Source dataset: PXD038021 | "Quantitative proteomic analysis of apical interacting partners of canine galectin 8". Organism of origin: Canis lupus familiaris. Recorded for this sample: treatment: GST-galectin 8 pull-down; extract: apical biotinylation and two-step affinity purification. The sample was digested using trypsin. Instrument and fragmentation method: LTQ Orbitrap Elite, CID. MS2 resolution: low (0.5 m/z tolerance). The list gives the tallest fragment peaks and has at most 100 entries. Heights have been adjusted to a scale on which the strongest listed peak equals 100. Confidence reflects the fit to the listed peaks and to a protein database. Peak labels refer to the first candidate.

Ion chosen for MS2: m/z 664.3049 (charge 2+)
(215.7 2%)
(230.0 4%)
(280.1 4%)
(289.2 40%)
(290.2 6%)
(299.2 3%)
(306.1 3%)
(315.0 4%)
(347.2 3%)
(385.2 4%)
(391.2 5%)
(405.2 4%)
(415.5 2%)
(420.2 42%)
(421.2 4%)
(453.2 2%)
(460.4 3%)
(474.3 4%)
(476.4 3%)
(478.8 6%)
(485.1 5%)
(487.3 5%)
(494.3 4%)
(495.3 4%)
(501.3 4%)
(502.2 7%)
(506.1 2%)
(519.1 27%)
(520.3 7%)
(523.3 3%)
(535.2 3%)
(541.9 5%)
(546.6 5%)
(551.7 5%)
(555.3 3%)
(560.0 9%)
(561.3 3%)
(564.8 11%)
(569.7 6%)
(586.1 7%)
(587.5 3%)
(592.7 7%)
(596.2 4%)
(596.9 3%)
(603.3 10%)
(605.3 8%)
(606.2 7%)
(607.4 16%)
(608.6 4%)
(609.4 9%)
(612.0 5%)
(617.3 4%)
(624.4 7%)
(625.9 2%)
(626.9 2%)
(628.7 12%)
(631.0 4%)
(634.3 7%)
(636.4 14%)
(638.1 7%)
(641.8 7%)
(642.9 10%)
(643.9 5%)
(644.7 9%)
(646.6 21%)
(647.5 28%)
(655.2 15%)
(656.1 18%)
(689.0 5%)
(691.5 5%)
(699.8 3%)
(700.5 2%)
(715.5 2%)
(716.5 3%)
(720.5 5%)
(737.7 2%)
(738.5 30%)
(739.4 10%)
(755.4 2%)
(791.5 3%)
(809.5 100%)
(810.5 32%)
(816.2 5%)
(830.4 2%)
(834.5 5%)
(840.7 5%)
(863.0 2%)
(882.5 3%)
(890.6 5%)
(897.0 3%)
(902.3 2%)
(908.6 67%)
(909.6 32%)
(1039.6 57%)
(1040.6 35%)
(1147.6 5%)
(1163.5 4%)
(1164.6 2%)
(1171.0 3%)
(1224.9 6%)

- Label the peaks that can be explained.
  809.5,y(7)
908.6,y(8)
1039.6,y(9)
420.2,b(3)
289.2,b(2)
1040.6,y(9) 13C
909.6,y(8) 13C
810.5,y(7) 13C
738.5,y(6)
519.1,b(4)
607.4,y(10)²⁺
655.2,p-H2O²⁺
739.4,y(6) 13C
609.4,y(5)
520.3,b(4) 13C
890.6,y(8)-H2O
834.5,b(7)
720.5,y(6)-H2O
421.2,b(3) 13C
501.3,b(4)-H2O
494.3,y(4)
476.4,y(4)-H2O
347.2,y(3)
791.5,y(7)-H2O

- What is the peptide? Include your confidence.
  #1 NC(pam)MVAEDFTVK (90%)

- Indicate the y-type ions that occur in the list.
  y3, y4, y5, y6, y7, y8, y9 and y10.

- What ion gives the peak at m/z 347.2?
  m/z 347.2, ion y(3), the last 3 residues (TVK), charge 1+.

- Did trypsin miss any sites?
  There are none.

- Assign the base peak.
  You are looking at y(7) at m/z 809.5, which corresponds to the last 7 residues (AEDFTVK), charge 1+.